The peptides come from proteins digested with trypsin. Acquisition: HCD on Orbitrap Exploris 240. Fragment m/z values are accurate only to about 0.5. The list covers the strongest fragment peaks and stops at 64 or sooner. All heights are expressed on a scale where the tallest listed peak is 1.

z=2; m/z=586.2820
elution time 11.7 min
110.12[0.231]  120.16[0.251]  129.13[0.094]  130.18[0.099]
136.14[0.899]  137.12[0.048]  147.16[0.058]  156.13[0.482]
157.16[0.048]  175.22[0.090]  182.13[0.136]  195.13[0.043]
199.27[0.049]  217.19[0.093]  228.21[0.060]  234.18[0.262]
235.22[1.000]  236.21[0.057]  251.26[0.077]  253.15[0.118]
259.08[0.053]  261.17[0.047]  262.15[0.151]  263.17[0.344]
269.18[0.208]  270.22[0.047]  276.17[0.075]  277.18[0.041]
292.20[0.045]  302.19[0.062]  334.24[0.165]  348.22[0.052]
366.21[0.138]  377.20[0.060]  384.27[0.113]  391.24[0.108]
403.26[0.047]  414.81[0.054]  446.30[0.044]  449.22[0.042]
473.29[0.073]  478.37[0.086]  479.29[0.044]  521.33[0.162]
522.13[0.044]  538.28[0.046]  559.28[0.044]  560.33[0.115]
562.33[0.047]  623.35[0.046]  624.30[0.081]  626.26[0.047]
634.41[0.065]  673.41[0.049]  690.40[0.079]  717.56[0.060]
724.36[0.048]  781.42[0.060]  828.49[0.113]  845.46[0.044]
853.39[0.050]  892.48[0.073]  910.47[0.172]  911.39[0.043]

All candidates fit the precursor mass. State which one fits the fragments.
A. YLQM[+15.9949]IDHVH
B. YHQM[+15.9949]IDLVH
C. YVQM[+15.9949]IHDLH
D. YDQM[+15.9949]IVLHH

C

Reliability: 99%
Matched peaks:
m/z 110.12: immonium H
m/z 156.13: y1
m/z 235.22: a2
m/z 251.26: y2-H2O
m/z 261.17: y4^2
m/z 263.17: b2
m/z 269.18: y2
m/z 366.21: y3-H2O
m/z 384.27: y3
m/z 391.24: b3
m/z 521.33: y4
m/z 538.28: b4
m/z 623.35: a5
m/z 781.42: y6
m/z 892.48: y7-NH3